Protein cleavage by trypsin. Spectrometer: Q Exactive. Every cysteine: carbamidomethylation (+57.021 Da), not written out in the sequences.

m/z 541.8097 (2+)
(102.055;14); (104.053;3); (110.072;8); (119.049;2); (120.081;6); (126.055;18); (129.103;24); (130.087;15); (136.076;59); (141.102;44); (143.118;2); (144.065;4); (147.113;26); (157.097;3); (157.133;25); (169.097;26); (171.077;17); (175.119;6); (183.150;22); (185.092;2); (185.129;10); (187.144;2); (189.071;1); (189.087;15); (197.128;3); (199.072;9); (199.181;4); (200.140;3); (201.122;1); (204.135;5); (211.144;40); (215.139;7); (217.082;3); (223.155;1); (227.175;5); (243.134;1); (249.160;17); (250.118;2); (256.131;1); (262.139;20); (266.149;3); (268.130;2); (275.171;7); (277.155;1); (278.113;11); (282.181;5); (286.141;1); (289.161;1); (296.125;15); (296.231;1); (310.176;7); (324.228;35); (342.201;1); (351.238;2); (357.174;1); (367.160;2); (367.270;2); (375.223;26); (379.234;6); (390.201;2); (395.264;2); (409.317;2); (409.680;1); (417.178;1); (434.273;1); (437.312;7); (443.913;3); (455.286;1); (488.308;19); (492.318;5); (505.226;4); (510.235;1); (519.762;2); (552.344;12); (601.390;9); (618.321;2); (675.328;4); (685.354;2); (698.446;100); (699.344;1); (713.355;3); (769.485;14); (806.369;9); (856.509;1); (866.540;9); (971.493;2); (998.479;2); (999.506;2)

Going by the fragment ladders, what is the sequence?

A precursor at m/z 541.8097 with charge 2+ means a neutral mass of 1081.605 Da.

Starting from water plus a proton (19.018), the y series reads from the C-terminus:
y1 147.113: +128.095 = K
y2 262.139: +115.026 = D
y3 375.223: +113.084 = L/I
y4 488.308: +113.085 = L/I
y5 601.390: +113.082 = L/I
y6 698.446: +97.056 = P
y7 769.485: +71.039 = A
y8 866.540: +97.055 = P
The whole peptide (MH+) lies 216.07 above the last y ion, matching a gap, perhaps D + T, or E + S

Partial sequence: [216.07]PAPLLLDK. L stands for leucine or isoleucine, which have the same mass.

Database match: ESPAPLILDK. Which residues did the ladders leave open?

ES weighs 216.075, for the gap of 216.07.
Whole peptide: calculated 1081.602 Da, measured 1081.605.

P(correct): 99%
Interpreted peaks: 102.055 (a1), 129.103 (y1-H2O), 130.087 (y1-NH3), 147.113 (y1), 189.087 (a2), 199.072 (b2-H2O), 217.082 (b2), 256.131 (SPA internal), 262.139 (y2), 266.149 (PAP internal), 282.181 (APL internal), 286.141 (a3), 296.125 (b3-H2O), 324.228 (PLI internal), 342.201 (ILD internal), 367.160 (b4-H2O), 375.223 (y3), 379.234 (PAPL internal), 395.264 (APLI internal), 437.312 (PLIL internal), 455.286 (LILD internal), 488.308 (y4), 492.318 (PAPLI internal), 601.390 (y5), 698.446 (y6), 769.485 (y7), 866.540 (y8)